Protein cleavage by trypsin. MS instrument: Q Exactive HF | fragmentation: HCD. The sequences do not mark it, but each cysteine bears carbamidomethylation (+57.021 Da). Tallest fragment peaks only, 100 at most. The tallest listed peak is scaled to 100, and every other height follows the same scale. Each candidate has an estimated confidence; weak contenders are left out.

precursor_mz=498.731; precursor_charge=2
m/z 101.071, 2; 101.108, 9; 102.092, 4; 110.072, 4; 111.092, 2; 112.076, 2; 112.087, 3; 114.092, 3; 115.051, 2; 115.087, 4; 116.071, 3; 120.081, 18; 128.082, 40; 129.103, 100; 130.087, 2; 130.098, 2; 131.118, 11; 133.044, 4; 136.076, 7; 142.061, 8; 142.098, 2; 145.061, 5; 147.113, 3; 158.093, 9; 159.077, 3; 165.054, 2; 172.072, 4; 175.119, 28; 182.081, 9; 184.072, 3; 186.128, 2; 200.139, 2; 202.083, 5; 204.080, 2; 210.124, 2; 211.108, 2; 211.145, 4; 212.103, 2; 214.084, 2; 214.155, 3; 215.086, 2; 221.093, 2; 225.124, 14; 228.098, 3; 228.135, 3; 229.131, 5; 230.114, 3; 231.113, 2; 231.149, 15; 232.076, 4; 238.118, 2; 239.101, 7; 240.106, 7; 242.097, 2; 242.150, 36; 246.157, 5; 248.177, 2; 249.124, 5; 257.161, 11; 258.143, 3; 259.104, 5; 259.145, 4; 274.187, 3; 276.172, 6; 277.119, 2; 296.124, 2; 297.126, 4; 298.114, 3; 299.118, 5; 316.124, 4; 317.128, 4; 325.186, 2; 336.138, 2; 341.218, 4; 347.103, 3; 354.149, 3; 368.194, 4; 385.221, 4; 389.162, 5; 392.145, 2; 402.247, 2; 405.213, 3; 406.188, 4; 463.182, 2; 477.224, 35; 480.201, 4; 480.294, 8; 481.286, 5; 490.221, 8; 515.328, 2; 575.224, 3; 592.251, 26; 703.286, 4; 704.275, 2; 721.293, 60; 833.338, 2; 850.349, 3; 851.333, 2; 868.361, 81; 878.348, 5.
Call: KFEDACAR, 0.99
Mods: only the fixed ones
Monoisotopic mass: 995.4495 Da
Explained intensity: 44%
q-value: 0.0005
Order not fixed by the main ion series: none
Assigned peaks:
175.12,y1
246.16,y2
406.19,y3
477.22,y4
592.25,y5
721.29,y6
868.36,y7
276.17,b2
405.21,b3
158.09,y1-NH3
229.13,y2-NH3
389.16,y3-NH3
575.22,y5-NH3
703.29,y6-H2O
850.35,y7-H2O
851.33,y7-NH3
259.15,b2-NH3
101.11,a1
248.18,a2
490.22,parent-NH3^2+
204.08,AC-CO internal
232.08,AC internal
249.12,FE-CO internal
277.12,FE internal
347.10,DAC internal
392.15,FED internal
463.18,FEDA internal
112.09,imm R-NH3
120.08,imm F
133.04,imm C(cam)